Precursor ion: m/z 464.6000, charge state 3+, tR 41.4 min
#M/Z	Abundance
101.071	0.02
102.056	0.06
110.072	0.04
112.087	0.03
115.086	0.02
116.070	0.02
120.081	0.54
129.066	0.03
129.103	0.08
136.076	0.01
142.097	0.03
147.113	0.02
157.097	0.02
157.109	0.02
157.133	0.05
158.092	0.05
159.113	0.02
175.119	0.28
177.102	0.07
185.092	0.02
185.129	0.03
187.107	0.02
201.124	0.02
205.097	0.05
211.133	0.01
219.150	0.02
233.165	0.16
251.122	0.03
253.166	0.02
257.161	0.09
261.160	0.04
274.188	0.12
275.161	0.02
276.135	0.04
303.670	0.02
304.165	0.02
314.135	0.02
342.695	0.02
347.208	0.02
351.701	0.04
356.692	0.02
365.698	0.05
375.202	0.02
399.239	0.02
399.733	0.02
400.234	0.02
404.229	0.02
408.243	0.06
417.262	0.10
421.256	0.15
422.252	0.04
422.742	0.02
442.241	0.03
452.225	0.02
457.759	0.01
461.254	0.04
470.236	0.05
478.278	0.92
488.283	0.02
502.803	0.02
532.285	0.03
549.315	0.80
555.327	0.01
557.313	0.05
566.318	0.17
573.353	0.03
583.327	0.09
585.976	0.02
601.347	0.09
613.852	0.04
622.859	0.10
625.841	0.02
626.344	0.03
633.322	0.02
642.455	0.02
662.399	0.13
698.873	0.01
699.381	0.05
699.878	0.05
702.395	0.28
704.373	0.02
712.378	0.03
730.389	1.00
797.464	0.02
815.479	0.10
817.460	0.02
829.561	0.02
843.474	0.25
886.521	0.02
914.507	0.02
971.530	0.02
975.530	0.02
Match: FIRPSELAGFVR
Confidence: secure
Lower-ranked matches: none
PTMs: none; Molecular formula: C65H102N18O16; Precursor mass error: +4.3 ppm; Backbone bonds with an ion: 10 of 11; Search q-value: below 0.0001; Neutral mass: 1390.778 Da
Peak labels:
101.071: AG-CO internal
102.056: E immonium
112.087: R-NH3 immonium
120.081: F immonium
129.066: AG internal
157.097: PS-CO internal
157.109: y1-H2O
157.133: LA-CO internal
158.092: y1-NH3
175.119: y1
177.102: GF-CO internal
185.092: PS internal
185.129: LA internal
205.097: GF internal
211.133: y3^2
233.165: a2
257.161: y2-NH3
261.160: b2
274.188: y2
275.161: y5^2
276.135: AGF internal
304.165: GFV internal
314.135: PSE internal
356.692: b6-H2O^2
365.698: b6^2
375.202: AGFV internal
400.234: b3-NH3
404.229: y3-NH3
417.262: b3
421.256: y3
457.759: b8^2
461.254: y4-NH3
470.236: RPSE internal
478.278: y4
532.285: y5-NH3
549.315: y5
557.313: y10-H2O^2
566.318: y10^2
573.353: a5
601.347: b5
613.852: y11-H2O^2
622.859: y11^2
662.399: y6
702.395: a6
712.378: b6-H2O
730.389: b6
815.479: a7
843.474: b7
886.521: a8
914.507: b8
971.530: b9
975.530: y9

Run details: The material is from Burkholderia sp. H5.7(2011). Conditions of this sample: strain: SRS-46; genome: SAMN08567954; material: cells; treatment: untreated (no uranium); dose: 0 µM uranium; time: 1 day; medium: 4 M medium with 0.04% yeast extract. Proteins were proteolysed with trypsin. The data come from Q Exactive.